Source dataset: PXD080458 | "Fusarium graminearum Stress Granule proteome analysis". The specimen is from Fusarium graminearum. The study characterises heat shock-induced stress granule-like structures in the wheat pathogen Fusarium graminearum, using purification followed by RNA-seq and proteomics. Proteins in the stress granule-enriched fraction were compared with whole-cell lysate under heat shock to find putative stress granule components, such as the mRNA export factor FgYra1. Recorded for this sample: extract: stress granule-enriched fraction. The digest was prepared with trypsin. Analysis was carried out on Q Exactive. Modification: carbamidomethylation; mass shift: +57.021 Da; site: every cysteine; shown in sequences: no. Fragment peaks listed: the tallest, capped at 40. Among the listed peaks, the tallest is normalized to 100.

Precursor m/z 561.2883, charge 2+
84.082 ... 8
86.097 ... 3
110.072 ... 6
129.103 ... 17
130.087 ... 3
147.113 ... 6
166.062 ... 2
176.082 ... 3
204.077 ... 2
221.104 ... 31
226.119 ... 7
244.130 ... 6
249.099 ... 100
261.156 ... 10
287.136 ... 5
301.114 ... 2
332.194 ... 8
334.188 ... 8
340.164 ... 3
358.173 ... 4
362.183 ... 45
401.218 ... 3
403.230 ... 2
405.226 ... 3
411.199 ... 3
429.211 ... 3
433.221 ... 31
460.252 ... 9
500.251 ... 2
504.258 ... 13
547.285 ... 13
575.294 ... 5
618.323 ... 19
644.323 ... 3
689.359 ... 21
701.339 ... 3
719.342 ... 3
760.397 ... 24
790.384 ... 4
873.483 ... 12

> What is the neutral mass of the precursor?
1120.562 Da. Working: subtract the proton mass 1.00728 from the m/z, then multiply by 2.

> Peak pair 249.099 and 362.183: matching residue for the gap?
A difference of 113.084 is observed; it matches leucine or isoleucine (L/I), residue mass 113.084.

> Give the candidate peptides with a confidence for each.
[Gln->pyro-Glu]-QHLAAASGAANK (secure)

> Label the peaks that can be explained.
249.099 is b2 | 362.183 is b3 | 221.104 is a2 | 433.221 is b4 | 760.397 is y9 | 689.359 is y8 | 618.323 is y7 | 129.103 is y1-H2O | 504.258 is b5 | 547.285 is y6 | 873.483 is y10 | 261.156 is y2 | 460.252 is y5 | 332.194 is y3 | 84.082 is Imm-K-NH3 | 334.188 is a3 | 110.072 is Imm-H | 147.113 is y1 | 244.130 is y2-NH3 | 287.136 is int. AASG | 575.294 is b6 | 790.384 is b9 | 86.097 is Imm-L/I | 405.226 is a4 | 130.087 is y1-NH3 | 701.339 is b8-H2O | 719.342 is b8 | 403.230 is y4

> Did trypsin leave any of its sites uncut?
Zero missed sites.

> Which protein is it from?
Casein kinase II subunit alpha (MDCFG202_LOCUS496246, A0A2H3HQ37, Gibberella zeae), residues 328 to 339.

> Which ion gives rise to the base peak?
mz=249.099; ion=b2; description=the first 2 residues (QH), charge 1+

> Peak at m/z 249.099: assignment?
Ion: b2. m/z: 249.099. Corresponds to the first 2 residues (QH), charge 1+.